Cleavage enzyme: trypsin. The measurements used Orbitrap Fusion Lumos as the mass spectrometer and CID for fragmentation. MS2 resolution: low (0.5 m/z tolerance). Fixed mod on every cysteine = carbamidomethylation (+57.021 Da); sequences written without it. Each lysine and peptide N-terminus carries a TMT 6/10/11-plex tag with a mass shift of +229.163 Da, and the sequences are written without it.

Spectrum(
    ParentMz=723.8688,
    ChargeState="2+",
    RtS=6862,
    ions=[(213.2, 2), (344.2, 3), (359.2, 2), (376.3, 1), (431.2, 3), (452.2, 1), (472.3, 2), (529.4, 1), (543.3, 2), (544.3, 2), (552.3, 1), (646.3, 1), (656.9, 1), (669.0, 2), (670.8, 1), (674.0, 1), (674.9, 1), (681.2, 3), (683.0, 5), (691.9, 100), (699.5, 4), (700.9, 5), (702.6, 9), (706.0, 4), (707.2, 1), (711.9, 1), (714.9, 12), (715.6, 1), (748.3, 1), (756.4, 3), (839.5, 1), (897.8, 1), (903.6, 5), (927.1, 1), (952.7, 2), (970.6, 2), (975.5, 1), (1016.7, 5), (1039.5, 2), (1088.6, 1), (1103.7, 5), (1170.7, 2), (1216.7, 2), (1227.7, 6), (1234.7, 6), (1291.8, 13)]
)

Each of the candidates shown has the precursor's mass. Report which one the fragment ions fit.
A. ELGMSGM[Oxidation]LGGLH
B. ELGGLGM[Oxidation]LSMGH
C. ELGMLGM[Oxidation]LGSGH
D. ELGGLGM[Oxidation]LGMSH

Choose B, ELGGLGM[Oxidation]LSMGH.

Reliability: 99%
Assigned peaks: 1291.8 (b11) | 714.9 (prec-H2O++) | 1234.7 (b10) | 1016.7 (b8) | 1103.7 (b9) | 903.6 (b7) | 699.5 (b5) | 431.2 (y4) | 344.2 (y3) | 756.4 (b6) | 544.3 (y5) | 1216.7 (b10-H2O) | 213.2 (y2)